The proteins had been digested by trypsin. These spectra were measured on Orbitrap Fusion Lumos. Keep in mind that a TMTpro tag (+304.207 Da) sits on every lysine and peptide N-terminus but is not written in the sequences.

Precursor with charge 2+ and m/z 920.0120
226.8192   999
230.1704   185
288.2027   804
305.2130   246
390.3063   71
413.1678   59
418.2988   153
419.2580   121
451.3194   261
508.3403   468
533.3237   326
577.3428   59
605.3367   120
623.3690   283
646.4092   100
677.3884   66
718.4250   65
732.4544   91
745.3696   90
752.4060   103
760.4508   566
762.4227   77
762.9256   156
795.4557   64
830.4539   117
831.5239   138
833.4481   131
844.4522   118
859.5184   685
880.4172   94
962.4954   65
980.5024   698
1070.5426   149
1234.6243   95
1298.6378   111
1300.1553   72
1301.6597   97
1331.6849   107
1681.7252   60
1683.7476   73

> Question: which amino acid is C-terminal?
Lysine, symbol K.

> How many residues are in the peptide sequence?
The peptide has 11 residues.

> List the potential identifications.
LDLNVPMEDGK - confident, 99%

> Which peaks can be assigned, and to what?
| m/z | ion |
|---|---|
| 451.3194 | y1 |
| 508.3403 | y2 |
| 623.3690 | y3 |
| 752.4060 | y4 |
| 980.5024 | y6 |
| 418.2988 | b1 |
| 533.3237 | b2 |
| 646.4092 | b3 |
| 760.4508 | b4 |
| 859.5184 | b5 |
| 1331.6849 | b9 |
| 962.4954 | y6-H2O |
| 390.3063 | a1 |
| 732.4544 | a4 |
| 831.5239 | a5 |
| 305.2130 | tag ion |